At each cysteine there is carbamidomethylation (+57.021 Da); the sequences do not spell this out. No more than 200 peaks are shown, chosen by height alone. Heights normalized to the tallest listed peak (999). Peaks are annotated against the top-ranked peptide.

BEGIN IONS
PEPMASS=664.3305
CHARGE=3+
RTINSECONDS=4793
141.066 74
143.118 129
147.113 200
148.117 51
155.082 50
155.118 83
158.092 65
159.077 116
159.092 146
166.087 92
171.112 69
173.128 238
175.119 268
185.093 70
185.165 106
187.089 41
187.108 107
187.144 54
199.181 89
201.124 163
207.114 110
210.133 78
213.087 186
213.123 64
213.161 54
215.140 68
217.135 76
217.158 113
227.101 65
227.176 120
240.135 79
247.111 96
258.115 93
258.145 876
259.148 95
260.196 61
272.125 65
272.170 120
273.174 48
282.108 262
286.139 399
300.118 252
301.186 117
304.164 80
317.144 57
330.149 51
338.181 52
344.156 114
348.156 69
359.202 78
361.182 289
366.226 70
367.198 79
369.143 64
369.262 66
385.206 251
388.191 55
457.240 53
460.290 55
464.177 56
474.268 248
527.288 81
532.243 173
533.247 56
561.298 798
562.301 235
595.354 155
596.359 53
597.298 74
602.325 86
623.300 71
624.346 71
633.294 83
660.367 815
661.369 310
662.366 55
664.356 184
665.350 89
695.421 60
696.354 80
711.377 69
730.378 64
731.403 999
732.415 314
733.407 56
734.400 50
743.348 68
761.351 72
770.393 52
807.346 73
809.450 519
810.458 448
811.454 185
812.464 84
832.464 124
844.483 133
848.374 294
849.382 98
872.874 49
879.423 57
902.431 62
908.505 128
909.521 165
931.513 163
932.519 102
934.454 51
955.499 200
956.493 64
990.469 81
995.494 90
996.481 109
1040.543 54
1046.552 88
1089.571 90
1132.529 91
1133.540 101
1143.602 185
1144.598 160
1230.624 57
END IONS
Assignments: y1 = 175.119, y2 = 304.164, y3 = 361.182, y4 = 474.268, y5 = 561.298, y6 = 660.367, y7 = 731.403, y8 = 844.483, y9 = 931.513, y10 = 1046.552, y11 = 1143.602, y12 = 1230.624, y14++ = 730.378, b3 = 286.139, b4 = 385.206, b5 = 532.243, b6 = 633.294, b7 = 761.351, b8 = 848.374, y1-NH3 = 158.092, y3-NH3 = 344.156, y4-NH3 = 457.240, b4-H2O = 367.198, b7-H2O = 743.348, a3 = 258.145, internal-AV-CO = 143.118, internal-AV = 171.112, internal-SL-CO = 173.128, internal-SP = 185.093, internal-IV-CO = 185.165, internal-VS = 187.108, internal-SL = 201.124, internal-PD = 213.087, internal-IV = 213.161, internal-VM(ox) = 247.111, internal-SPD-H2O = 282.108, internal-SPD = 300.118, internal-TQS = 317.144, internal-VM(ox)T-H2O = 330.149, internal-VM(ox)T = 348.156, internal-M(ox)TQS = 464.177, a3 isotope = 259.148, b5 isotope = 533.247, y5 isotope = 562.301, y6 isotope = 661.369, y6 2nd isotope = 662.366, b8 isotope = 849.382, y9 isotope = 932.519, y11 isotope = 1144.598
Best candidate: GDIVM(ox)TQSPDSLAVSLGER
Certainty: confident
Precursor mass error: +1.0 ppm | Intensity explained: 58% | Cleavages seen: 16 of 18 | Protein's organism: Homo sapiens | Stretches of unproven order: G1-I3

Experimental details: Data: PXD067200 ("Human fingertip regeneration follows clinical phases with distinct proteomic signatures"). Derived from Homo sapiens. Conditions of this sample: material: wound fluid; clinical group: fingertip amputation wound; treatment: silicone finger cap. Cleaved with trypsin. MS/MS acquired on Q Exactive HF.